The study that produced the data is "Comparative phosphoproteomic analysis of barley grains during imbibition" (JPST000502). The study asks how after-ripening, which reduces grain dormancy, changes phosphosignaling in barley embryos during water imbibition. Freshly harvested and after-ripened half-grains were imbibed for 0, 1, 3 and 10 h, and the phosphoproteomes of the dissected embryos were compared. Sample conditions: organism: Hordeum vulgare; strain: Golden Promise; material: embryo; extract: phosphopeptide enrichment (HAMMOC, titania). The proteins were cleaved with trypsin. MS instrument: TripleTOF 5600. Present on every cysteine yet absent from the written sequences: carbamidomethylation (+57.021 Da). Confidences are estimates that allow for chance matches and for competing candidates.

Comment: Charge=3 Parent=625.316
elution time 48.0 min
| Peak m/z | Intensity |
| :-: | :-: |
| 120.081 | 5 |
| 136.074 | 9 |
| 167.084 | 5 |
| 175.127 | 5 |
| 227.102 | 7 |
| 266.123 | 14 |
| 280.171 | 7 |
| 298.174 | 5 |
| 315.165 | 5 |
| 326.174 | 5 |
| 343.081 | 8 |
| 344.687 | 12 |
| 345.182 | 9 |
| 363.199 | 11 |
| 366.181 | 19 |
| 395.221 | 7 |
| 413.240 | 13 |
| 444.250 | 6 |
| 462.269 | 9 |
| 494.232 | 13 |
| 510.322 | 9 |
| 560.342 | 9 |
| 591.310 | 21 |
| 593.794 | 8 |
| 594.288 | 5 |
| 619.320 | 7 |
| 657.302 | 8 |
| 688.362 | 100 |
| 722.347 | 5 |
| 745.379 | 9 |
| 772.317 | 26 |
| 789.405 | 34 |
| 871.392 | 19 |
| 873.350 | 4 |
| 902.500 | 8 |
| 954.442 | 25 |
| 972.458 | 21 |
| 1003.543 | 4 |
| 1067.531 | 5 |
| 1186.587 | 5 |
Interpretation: DLHQYDVTITPEVTSR - high
Modifications: none | Monoisotopic mass: 1872.9218 Da | Backbone bonds with an ion: 11 of 15 | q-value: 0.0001 | Precursor neutral mass: 1872.926 Da
Peak labels:
136.07  immonium Y
227.10  PE internal
266.12  HQ internal
326.17  PEV internal
344.69  y6^2
345.18  y3-18
363.20  y3
366.18  b3
413.24  TITP internal
444.25  y4-18
462.27  y4
494.23  b4
591.31  y5
593.79  b10^2
619.32  p-18^3
657.30  b5
688.36  y6
772.32  b6
789.41  y7
871.39  b7
902.50  y8
954.44  b8-18
972.46  b8
1003.54  y9
1067.53  b9-18
1186.59  b10